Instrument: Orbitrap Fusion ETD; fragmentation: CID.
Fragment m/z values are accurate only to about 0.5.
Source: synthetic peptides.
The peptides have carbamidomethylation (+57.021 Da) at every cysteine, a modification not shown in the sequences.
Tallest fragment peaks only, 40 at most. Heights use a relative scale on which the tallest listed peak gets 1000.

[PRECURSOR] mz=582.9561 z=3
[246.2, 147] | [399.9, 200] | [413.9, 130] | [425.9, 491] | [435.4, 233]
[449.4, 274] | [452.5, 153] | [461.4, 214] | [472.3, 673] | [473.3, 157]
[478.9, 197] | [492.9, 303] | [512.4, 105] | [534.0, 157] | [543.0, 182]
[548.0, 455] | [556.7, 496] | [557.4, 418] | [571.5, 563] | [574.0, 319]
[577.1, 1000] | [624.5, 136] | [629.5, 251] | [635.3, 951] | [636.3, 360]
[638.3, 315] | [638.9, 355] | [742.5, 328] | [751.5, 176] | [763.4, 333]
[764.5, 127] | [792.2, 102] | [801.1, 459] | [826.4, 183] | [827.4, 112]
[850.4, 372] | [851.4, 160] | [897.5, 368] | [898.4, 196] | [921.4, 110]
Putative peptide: MLRDFYASQYPEVK
Conf.: 0.99
Modifications: none | Formula: C80H119N19O23S | Backbone bonds with an ion: 8 of 13
What each peak is: {"246.2": "y2", "413.9": "b6^2+", "425.9": "y7^2+", "449.4": "b7^2+", "461.4": "y8^2+", "472.3": "y4", "473.3": "y4 iso1", "492.9": "b8^2+", "543.0": "y9^2+", "556.7": "b9^2+", "577.1": "precursor-H2O^3+", "629.5": "b10-H2O^2+", "635.3": "y5", "636.3": "y5 iso1", "638.3": "b10^2+", "742.5": "b12-H2O^2+", "751.5": "b12^2+", "763.4": "y6", "764.5": "y6 iso1", "801.1": "b13^2+", "826.4": "b6", "827.4": "b6 iso1", "850.4": "y7", "851.4": "y7 iso1", "897.5": "b7", "898.4": "b7 iso1", "921.4": "y8"}